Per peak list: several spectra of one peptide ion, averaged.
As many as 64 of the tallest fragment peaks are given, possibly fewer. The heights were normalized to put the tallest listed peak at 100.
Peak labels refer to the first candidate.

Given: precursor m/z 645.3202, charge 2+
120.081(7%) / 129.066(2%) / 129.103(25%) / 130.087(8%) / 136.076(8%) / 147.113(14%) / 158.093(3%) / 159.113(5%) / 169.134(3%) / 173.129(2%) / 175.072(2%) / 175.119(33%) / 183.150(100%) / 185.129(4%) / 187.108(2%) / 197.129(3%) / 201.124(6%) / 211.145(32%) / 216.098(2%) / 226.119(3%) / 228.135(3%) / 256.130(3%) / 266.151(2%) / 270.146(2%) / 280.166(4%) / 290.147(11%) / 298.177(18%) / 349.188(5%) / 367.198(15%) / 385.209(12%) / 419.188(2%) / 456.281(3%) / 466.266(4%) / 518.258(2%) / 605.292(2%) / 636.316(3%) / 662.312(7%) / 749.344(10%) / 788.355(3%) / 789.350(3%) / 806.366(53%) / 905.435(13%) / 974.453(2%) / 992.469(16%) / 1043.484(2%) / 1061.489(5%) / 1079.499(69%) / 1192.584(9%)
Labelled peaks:
175.119  y1 +R
290.147  y2 +D
419.188  y3 +E
518.258  y4 +V
605.292  y5 +S
662.312  y6 +G
749.344  y7 +S
806.366  y8 +G
905.435  y9 +V
992.469  y10 +S
1079.499  y11 +S
1192.584  y12 +I
211.145  b2 +PI
298.177  b3 +S
385.209  b4 +S
158.093  y1-NH3
788.355  y8-H2O
974.453  y10-H2O
1061.489  y11-H2O
280.166  b3-H2O
367.198  b4-H2O
466.266  b5-H2O
183.150  a2
636.316  parent-H2O++
159.113  internal-SV-CO
173.129  internal-IS-CO
175.072  internal-SS
187.108  internal-SV
201.124  internal-IS
What it could be:
- PISSVGSGSVEDR, 0.99
Mods: none; Theoretical neutral mass: 1288.6259 Da; Intensity explained: 81%; Bonds covered: 12 of 12; Species: Escherichia coli

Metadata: The sample was prepared from Escherichia coli. The method of fragmentation was HCD.